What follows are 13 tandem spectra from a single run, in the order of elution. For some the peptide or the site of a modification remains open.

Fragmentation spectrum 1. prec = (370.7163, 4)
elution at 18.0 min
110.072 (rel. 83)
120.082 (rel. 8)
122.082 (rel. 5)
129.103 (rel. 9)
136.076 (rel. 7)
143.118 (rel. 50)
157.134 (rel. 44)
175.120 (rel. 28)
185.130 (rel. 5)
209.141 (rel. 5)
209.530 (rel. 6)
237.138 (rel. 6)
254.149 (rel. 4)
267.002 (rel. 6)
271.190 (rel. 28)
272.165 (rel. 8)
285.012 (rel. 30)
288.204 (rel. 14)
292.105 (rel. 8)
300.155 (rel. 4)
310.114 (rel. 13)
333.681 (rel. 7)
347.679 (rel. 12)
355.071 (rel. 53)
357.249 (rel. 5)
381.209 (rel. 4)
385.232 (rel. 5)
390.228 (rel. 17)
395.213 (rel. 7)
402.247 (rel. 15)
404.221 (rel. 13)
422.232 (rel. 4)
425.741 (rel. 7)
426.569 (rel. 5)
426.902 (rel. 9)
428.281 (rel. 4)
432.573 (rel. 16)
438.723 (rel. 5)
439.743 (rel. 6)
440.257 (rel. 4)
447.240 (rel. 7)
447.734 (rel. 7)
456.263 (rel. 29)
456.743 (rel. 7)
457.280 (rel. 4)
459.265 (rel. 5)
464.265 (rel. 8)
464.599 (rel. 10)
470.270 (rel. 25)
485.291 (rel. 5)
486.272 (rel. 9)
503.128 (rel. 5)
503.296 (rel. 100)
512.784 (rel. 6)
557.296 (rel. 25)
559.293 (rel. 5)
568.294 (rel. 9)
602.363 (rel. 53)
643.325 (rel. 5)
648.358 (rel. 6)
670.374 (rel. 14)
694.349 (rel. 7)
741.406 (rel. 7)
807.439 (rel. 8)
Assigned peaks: imm H at 110.07; a2 at 157.13; y1 at 175.12; b2 at 185.13; internal HV-CO at 209.14; internal HV at 237.14; y2 at 288.20; internal ELG at 300.16; internal GDH at 310.11; y3 at 402.25; y11 3+ at 432.57; b8 2+ at 439.74; y8-H2O 2+ at 447.24; y12 3+ at 470.27; y4-NH3 at 486.27; y4 at 503.30; y9 2+ at 512.78; y10-H2O 2+ at 568.29; y5 at 602.36; y11 2+ at 648.36
Rank 1: AIK(me)ELGDHVTNLR (low, 60%); or AIKE(me)LGDHVTNLR (very low, 20%); or other (very low, 20%)
Localization is not certain.

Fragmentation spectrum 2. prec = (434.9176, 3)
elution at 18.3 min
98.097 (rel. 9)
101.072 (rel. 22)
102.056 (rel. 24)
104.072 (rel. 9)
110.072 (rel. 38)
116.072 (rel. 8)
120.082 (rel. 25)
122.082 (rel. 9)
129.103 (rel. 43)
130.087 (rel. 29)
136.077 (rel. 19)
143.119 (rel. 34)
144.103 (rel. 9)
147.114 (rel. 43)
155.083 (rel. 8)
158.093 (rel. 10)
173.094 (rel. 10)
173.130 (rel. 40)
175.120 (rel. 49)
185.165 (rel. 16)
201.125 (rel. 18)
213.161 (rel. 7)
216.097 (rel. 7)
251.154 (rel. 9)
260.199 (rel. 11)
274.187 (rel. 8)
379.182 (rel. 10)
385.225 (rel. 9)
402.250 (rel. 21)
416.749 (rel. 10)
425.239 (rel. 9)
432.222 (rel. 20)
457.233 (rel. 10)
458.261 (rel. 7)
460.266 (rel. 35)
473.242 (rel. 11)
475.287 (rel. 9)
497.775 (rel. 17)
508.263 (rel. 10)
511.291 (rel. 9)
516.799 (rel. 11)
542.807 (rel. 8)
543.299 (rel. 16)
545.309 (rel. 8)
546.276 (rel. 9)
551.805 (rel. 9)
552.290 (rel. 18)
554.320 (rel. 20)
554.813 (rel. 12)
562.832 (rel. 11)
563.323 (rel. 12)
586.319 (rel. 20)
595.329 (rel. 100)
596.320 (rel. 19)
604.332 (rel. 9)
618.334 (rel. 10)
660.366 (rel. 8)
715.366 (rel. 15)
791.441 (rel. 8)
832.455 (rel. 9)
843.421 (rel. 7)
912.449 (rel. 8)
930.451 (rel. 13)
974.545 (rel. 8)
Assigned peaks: imm Q at 101.07; imm E at 102.06; y1-H2O at 129.10; y1-NH3 at 130.09; y1 at 147.11; a2 at 173.13; b2 at 201.13; y2 at 260.20; y4-NH3 at 458.26; y4 at 475.29; y9-H2O 2+ at 542.81; y9-NH3 2+ at 543.30; y9 2+ at 551.81; b5 at 586.32; y10 2+ at 595.33; y5 at 604.33; y7 at 832.46; y8 at 974.55
Rank 1: ISQK(me)DIEQSIK (fairly high, 85%); or ISQKD(me)IEQSIK (very low, 5%)
Localization is not certain.

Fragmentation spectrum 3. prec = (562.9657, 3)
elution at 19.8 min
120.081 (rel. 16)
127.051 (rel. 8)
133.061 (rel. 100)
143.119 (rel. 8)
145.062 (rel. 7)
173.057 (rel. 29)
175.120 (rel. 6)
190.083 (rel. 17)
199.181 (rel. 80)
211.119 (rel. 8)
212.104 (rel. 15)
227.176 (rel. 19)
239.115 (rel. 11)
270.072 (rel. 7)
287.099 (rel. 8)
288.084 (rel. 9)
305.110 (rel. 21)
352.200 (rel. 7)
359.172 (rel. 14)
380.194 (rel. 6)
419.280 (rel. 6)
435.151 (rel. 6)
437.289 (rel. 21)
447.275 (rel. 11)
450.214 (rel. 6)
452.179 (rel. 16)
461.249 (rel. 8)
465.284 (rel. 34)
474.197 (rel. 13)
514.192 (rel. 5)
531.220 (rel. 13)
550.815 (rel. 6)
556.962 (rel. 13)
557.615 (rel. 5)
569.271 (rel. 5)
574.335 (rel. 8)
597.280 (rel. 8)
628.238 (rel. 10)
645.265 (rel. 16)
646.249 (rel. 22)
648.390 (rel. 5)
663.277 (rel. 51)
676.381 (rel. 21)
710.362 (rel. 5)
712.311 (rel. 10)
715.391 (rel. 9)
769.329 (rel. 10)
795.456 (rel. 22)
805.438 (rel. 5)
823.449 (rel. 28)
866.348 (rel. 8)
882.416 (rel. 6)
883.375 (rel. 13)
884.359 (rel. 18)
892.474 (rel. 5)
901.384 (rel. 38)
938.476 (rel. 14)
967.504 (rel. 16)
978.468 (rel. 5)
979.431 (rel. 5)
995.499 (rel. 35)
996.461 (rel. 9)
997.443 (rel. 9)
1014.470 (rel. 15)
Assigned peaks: y1 at 175.12; y4 at 461.25; parent-H2O 3+ at 556.96; y5 at 574.34; y13 2+ at 715.39
Rank 1: QEAEEAK(me)EALLQASR (very low, 15%); or QEAEEAKE(me)ALLQASR (very low, 10%); or QEAEE(me)AKEALLQASR (very low, 5%); or QEAE(me)EAKEALLQASR (very low, 5%); or other (medium, 65%)
Localization is not certain.

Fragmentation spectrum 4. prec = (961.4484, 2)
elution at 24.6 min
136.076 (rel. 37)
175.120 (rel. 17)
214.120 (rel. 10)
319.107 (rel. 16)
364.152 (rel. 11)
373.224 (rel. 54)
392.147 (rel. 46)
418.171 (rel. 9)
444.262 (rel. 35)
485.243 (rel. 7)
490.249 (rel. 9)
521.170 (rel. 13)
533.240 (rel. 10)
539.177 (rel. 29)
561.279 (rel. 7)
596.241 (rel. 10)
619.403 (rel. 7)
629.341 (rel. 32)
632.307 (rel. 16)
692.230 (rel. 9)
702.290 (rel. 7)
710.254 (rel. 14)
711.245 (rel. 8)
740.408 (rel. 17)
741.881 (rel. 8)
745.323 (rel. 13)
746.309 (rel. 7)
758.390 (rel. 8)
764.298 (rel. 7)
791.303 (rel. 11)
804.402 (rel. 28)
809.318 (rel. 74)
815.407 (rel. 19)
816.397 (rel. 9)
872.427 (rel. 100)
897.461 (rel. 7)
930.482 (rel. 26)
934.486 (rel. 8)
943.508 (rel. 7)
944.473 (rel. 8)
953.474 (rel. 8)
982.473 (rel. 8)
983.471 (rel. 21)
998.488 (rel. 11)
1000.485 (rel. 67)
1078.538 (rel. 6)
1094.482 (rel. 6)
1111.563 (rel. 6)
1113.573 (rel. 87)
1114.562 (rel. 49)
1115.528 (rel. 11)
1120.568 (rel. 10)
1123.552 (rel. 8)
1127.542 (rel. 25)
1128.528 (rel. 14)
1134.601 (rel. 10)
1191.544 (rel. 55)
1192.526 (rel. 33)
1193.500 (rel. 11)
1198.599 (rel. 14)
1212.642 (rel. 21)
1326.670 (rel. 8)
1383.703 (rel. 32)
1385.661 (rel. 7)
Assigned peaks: imm Y at 136.08; y1 at 175.12; internal NV at 214.12; internal M(ox)GN at 319.11; a3 at 364.15; y3 at 373.22; b3 at 392.15; y4 at 444.26; b4-H2O at 521.17; b4 at 539.18; y6 at 629.34; b6-H2O at 692.23; b6 at 710.25; b7-CH4SO at 745.32; y7 at 758.39; b7-H2O at 791.30; b7 at 809.32; y8 at 815.41; y9 at 872.43; y10-H2O at 982.47; y10-NH3 at 983.47; y10 at 1000.49; y11 at 1113.57; y12 at 1212.64; y13 at 1326.67; y14 at 1383.70
Rank 1: (fo)-EAYM(ox)GNVLQGGEGQAPTR (fairly high, 90%)

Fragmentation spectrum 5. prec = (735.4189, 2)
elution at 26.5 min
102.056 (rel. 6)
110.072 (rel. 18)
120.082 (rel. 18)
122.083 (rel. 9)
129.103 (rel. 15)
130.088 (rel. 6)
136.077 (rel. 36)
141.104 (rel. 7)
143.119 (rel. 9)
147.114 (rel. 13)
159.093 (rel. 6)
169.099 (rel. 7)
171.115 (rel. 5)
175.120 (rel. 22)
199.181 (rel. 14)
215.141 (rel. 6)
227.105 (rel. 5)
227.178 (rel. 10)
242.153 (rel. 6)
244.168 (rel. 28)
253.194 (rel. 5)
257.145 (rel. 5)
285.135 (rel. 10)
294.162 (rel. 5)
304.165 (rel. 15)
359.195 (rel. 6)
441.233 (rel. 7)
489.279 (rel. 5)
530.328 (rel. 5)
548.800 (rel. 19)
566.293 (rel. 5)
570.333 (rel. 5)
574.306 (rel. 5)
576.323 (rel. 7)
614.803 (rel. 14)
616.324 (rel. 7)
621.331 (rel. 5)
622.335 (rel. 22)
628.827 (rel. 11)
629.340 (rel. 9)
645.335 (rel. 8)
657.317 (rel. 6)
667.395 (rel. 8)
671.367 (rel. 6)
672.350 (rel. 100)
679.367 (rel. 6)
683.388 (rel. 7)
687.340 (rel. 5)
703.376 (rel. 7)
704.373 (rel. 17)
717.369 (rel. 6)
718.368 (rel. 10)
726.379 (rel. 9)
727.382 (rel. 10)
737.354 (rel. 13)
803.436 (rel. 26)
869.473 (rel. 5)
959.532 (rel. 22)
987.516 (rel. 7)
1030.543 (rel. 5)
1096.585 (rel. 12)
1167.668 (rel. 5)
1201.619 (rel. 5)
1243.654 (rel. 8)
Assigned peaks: imm H at 110.07; imm F at 120.08; y1 at 175.12; a2 at 199.18; b2 at 227.18; y5 at 489.28; y10 2+ at 548.80; y11 2+ at 622.34; b5 at 667.40; y7-NH3 at 687.34; y7 at 704.37; y8 at 803.44; y9 at 959.53; y10 at 1096.59; y11 at 1243.65
Rank 1: LIFHK(fo)VQSSLGGR (fairly high, 90%)

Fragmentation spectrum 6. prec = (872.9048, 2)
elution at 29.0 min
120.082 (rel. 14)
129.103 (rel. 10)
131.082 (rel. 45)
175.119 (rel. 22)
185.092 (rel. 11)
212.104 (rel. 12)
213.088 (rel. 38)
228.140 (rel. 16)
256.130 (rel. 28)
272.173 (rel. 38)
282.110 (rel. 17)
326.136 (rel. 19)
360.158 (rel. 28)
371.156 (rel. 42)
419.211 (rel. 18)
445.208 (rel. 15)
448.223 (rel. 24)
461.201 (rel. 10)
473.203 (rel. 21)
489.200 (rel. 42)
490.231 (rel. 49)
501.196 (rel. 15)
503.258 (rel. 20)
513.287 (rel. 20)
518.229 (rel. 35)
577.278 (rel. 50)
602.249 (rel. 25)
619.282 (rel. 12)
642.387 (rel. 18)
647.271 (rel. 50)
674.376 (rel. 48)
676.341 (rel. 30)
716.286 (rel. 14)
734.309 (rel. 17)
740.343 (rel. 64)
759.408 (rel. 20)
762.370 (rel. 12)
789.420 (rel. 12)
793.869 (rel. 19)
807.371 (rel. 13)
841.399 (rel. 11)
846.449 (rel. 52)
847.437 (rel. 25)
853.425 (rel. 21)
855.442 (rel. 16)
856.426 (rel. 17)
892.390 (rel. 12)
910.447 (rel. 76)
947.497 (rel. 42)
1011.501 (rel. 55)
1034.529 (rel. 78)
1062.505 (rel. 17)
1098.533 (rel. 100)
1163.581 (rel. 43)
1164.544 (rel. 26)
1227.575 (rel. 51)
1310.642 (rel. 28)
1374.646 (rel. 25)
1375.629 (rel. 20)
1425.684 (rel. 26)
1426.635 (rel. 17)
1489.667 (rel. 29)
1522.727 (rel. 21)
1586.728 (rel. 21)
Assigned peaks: imm F at 120.08; a1 at 131.08; y1 at 175.12; internal PD-CO at 185.09; internal PD at 213.09; a2 at 228.14; b2 at 256.13; y2 at 272.17; internal PDF at 360.16; b3 at 371.16; y3 at 419.21; internal PDFE at 489.20; a4 at 490.23; b4 at 518.23; y5 at 577.28; b5 at 647.27; y6-CH4SO at 676.34; b6-H2O at 716.29; b6 at 734.31; y6 at 740.34; y14 2+ at 793.87; y8-CH4SO at 846.45; y7 at 853.43; b8 at 892.39; y8 at 910.45; y9-CH4SO at 947.50; y9 at 1011.50; y10-CH4SO at 1034.53; y10 at 1098.53; y11-CH4SO at 1163.58; y11 at 1227.58; y12-CH4SO at 1310.64; y12 at 1374.65; y13 at 1489.67; y14-CH4SO at 1522.73; y14 at 1586.73
Rank 1: (cam)-TPDFESTGLYSAM(ox)PR (fairly high, 90%)

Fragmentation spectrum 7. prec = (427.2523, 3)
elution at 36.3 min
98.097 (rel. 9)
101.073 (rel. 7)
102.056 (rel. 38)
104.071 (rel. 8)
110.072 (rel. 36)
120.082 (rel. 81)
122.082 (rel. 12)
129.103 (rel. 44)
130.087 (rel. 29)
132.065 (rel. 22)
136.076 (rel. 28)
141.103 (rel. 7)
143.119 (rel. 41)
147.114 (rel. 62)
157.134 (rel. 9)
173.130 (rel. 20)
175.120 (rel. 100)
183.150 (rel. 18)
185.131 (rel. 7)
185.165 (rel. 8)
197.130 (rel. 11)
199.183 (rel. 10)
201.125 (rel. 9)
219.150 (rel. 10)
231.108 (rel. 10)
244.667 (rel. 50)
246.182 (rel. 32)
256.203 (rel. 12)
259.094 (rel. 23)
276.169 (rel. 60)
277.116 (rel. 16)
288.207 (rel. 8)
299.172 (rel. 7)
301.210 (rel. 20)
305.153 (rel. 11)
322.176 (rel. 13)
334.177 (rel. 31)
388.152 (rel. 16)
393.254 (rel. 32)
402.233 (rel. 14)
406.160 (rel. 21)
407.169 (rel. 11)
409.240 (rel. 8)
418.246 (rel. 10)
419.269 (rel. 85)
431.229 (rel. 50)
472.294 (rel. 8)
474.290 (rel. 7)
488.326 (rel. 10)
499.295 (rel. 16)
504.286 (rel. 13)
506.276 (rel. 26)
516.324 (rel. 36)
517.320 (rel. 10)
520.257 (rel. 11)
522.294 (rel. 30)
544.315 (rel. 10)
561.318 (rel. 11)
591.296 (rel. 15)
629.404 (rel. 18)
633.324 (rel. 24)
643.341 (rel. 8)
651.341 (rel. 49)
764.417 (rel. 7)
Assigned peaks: imm E at 102.06; imm F at 120.08; y1-H2O at 129.10; y1-NH3 at 130.09; imm Y at 136.08; y1 at 147.11; y3 2+ at 197.13; y2 at 246.18; b2 at 256.20; y3 at 393.25; b3 at 419.27; a4 at 488.33; b4-NH3 at 499.30; y4-H2O at 504.29; b4 at 516.32; y4 at 522.29; b5 at 629.40; y5-H2O at 633.32; y5 at 651.34; y6 at 764.42
Rank 1: LK(me)YPLEEFVK (fairly high, 85%); or other (very low, 15%)

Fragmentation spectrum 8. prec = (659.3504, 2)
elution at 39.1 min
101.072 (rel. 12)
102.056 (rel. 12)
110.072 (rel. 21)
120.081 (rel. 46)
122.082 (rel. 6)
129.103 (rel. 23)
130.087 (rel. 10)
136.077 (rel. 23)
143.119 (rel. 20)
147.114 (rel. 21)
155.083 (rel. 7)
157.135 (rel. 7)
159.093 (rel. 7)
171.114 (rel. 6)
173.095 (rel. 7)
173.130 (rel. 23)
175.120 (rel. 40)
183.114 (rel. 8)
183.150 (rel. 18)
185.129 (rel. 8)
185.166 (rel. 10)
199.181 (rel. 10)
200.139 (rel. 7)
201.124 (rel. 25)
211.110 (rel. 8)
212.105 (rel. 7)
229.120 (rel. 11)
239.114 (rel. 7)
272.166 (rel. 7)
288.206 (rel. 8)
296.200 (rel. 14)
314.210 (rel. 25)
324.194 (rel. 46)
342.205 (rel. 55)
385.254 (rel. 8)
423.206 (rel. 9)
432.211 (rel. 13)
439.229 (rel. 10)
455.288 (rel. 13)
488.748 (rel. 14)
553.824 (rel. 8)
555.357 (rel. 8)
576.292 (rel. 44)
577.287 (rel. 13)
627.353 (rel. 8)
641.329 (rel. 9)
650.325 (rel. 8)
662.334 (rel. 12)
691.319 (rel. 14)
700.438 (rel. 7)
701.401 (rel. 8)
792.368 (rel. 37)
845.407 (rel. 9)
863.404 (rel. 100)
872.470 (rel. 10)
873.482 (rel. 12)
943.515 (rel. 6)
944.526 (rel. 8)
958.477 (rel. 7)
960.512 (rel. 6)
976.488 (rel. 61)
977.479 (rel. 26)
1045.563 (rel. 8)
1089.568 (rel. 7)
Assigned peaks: imm H at 110.07; imm Y at 136.08; internal IA-CO at 157.14; y1 at 175.12; internal IA at 185.13; a2 at 201.12; b2-H2O at 211.11; b2 at 229.12; internal HT at 239.11; a3 at 314.21; b3-H2O at 324.19; b3 at 342.21; y7-H2O 2+ at 423.21; y7 2+ at 432.21; y3 at 439.23; b4 at 455.29; y8 2+ at 488.75; y4 at 576.29; y5 at 691.32; y6 at 792.37; y7 at 863.40; y8-H2O at 958.48; y8 at 976.49; y9 at 1089.57
Rank 1: (fo)-LSIIATDHTYR (fairly high, 90%)

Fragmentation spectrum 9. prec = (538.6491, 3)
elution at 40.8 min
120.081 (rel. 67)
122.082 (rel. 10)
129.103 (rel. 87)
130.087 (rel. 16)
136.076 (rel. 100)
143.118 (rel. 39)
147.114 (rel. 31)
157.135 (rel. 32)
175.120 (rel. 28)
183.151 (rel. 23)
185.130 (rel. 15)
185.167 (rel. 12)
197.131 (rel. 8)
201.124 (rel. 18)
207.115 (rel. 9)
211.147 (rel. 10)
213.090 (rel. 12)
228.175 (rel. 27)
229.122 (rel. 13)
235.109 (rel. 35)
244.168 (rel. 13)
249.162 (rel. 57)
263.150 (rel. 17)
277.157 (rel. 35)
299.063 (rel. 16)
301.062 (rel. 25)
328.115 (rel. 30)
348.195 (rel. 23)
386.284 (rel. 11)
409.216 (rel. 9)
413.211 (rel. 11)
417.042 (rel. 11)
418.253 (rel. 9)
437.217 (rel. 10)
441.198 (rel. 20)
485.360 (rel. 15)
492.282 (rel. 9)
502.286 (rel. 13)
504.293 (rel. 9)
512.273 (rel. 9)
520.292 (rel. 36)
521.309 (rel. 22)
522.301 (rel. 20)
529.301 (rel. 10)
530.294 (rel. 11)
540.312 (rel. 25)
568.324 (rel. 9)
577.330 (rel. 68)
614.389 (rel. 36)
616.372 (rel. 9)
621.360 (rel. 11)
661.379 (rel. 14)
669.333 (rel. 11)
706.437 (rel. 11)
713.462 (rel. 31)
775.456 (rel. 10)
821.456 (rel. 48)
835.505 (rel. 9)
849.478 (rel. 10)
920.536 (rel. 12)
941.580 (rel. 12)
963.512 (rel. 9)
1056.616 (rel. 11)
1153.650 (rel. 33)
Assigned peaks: y1-H2O at 129.10; y1-NH3 at 130.09; imm Y at 136.08; y1 at 147.11; y3-NH3 2+ at 185.13; y2 at 244.17; a2 at 249.16; b2 at 277.16; internal PDD at 328.12; b3 at 348.20; y3 at 386.28; y9-NH3 2+ at 520.29; y10-H2O 2+ at 568.32; y10 2+ at 577.33; y5 at 614.39; y6 at 713.46; y8 at 941.58; y9 at 1056.62; y10 at 1153.65
Rank 1: IYALPDDLVEVK(me)PK (fairly high, 85%); or other (very low, 15%)

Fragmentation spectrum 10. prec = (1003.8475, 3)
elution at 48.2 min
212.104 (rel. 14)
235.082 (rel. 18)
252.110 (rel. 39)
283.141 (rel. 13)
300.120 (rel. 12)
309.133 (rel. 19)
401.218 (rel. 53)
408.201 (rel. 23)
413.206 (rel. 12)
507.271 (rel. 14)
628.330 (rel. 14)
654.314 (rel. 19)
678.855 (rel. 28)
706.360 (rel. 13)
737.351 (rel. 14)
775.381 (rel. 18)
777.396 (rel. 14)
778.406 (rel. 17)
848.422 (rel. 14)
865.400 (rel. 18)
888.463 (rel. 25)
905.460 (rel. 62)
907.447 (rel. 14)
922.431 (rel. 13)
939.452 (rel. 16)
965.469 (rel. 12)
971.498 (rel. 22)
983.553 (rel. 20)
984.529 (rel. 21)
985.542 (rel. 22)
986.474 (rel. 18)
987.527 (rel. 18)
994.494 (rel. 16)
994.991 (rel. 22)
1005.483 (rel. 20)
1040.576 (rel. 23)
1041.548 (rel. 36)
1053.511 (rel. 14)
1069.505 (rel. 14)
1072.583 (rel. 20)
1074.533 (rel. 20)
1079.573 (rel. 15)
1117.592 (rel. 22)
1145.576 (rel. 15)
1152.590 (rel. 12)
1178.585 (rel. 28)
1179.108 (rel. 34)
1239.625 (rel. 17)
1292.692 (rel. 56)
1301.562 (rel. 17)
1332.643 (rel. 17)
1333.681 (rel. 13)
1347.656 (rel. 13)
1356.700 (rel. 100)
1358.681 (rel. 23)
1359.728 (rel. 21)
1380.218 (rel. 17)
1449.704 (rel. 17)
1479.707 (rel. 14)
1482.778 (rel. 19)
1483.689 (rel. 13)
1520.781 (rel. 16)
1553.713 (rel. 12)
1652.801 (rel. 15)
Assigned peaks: b2-NH3 at 235.08; b2 at 252.11; b3 at 309.13; b4 at 408.20; b5 at 507.27; b6 at 654.31; y7 at 706.36; y8 at 777.40; y16-H2O 2+ at 778.41; y9 at 848.42; y10 at 905.46; y19-NH3 2+ at 971.50; b18-H2O 2+ at 994.49; b18-NH3 2+ at 994.99; y21 2+ at 1072.58; y12 at 1117.59; b22 2+ at 1152.59; y23 2+ at 1178.59; y14 at 1359.73
Rank 1: NHGVVM(ox)PDANK(me)ENTLNQLVGAAFGAAGQR (very low, 25%); or NHGVVM(ox)PDANKE(me)NTLNQLVGAAFGAAGQR (very low, 10%); or other (medium, 65%)
Localization is not certain.

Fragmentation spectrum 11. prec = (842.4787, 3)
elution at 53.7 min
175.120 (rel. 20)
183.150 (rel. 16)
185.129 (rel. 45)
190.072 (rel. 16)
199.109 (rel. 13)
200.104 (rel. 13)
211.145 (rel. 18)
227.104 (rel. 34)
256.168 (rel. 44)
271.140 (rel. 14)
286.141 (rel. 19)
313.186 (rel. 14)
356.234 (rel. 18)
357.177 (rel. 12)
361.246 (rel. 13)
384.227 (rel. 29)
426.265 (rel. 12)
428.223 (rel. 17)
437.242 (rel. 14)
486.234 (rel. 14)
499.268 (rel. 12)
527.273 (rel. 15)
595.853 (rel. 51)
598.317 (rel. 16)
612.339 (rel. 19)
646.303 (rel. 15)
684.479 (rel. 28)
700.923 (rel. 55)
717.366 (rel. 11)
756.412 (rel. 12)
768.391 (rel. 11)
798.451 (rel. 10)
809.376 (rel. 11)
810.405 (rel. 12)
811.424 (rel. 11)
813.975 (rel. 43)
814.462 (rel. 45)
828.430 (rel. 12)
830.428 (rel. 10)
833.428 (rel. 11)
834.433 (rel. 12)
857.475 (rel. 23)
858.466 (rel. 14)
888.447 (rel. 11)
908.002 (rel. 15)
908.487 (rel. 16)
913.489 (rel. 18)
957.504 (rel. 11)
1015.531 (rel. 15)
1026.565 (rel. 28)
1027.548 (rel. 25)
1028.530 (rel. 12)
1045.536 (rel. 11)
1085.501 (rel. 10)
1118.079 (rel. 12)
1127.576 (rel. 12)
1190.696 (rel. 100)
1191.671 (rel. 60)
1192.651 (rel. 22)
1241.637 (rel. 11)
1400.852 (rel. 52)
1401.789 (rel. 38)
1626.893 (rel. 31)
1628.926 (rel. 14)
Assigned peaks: b2 at 185.13; internal AAG at 200.10; b3 at 256.17; internal AAAG at 271.14; internal GLD at 286.14; a5 at 356.23; internal AGLD at 357.18; y3 at 361.25; b5 at 384.23; internal PEPL at 437.24; y10 2+ at 595.85; b7 at 612.34; y6 at 684.48; y12 2+ at 700.92; y14 2+ at 813.98; y15 2+ at 857.48; y16 2+ at 908.00; b20 2+ at 1026.57; y10 at 1190.70; y12 at 1400.85
Rank 1: IAAAGLDVTSPEPLPTNH(cam)PLLTLK (very low, 35%); or other (medium, 65%)

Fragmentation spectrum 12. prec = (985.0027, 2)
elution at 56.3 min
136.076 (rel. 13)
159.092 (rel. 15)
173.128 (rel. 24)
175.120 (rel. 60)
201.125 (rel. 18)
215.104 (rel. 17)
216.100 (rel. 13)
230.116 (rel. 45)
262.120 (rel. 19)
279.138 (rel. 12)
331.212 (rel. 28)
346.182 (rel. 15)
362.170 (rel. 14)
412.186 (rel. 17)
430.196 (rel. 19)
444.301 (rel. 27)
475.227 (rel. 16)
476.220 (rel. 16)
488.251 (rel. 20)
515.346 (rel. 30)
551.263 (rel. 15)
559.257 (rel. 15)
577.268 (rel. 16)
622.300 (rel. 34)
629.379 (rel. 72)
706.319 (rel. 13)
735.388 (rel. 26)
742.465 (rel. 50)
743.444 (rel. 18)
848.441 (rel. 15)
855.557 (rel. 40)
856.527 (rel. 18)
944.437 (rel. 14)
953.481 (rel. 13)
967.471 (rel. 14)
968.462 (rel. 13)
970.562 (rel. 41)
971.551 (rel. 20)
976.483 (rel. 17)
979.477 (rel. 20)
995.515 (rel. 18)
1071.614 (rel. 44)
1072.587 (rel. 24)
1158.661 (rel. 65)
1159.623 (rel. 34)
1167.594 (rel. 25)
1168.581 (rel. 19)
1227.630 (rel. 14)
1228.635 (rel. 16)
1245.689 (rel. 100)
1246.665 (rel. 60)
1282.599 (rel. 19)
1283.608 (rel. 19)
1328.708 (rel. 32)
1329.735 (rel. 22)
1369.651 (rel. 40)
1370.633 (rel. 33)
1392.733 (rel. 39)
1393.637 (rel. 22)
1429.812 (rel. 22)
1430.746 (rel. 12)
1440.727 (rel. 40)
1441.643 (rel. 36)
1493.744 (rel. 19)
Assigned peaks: y1 at 175.12; b2 at 215.10; internal NT at 216.10; internal FN at 262.12; y2 at 331.21; b3 at 362.17; y3 at 444.30; b4 at 476.22; b5-H2O at 559.26; b5 at 577.27; y5 at 629.38; y6 at 742.47; y7 at 855.56; y8 at 970.56; parent-NH3 2+ at 976.48; y9 at 1071.61; y10 at 1158.66; y11 at 1245.69; y12 at 1392.73; y13 at 1493.74
Rank 1: VDFNTM(ox)SSTDLLNALK(fo)R (fairly high, 90%)

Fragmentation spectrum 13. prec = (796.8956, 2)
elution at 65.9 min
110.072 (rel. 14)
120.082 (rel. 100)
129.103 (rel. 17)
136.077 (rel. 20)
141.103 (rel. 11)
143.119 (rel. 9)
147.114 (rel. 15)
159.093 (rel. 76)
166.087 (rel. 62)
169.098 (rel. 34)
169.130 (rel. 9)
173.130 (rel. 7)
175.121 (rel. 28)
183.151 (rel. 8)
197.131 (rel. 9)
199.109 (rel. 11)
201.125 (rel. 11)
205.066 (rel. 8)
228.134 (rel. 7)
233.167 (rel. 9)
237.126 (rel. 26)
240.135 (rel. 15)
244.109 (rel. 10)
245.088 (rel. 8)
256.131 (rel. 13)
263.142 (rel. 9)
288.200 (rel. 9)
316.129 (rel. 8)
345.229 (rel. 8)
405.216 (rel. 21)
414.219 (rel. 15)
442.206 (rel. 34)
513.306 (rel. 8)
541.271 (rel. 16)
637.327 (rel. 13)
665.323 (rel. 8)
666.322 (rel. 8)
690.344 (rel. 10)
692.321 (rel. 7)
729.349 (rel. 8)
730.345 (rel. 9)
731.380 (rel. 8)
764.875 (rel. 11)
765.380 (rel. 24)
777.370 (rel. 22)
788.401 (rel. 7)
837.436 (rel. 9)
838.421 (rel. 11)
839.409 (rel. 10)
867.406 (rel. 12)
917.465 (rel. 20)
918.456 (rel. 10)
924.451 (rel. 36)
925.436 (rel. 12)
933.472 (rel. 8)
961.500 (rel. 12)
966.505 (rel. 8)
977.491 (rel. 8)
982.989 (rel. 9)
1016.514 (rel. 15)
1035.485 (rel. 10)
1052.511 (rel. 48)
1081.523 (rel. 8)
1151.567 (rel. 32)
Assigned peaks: imm F at 120.08; imm W at 159.09; y1 at 175.12; b2 at 199.11; a3 at 228.13; internal GW at 244.11; b3 at 256.13; y2 at 288.20; y3 at 345.23; a4 at 414.22; b4 at 442.21; b5 at 541.27; y6 at 690.34; y7 at 777.37; y8 at 924.45; y9-NH3 at 1035.49; y9 at 1052.51; y10 at 1151.57
Rank 1: (fo)-GLGWVQFSSEEGLR (fairly high, 85%); or other (very low, 15%)

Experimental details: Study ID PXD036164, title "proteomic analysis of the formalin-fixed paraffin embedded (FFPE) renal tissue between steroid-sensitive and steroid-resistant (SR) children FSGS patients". In terms of species, the sample is from Homo sapiens. Recorded for this sample: material: kidney biopsy, formalin-fixed paraffin-embedded; clinical group: focal segmental glomerulosclerosis (children). Cleavage enzyme: trypsin. Note that the data were acquired on Q Exactive HF with HCD fragmentation.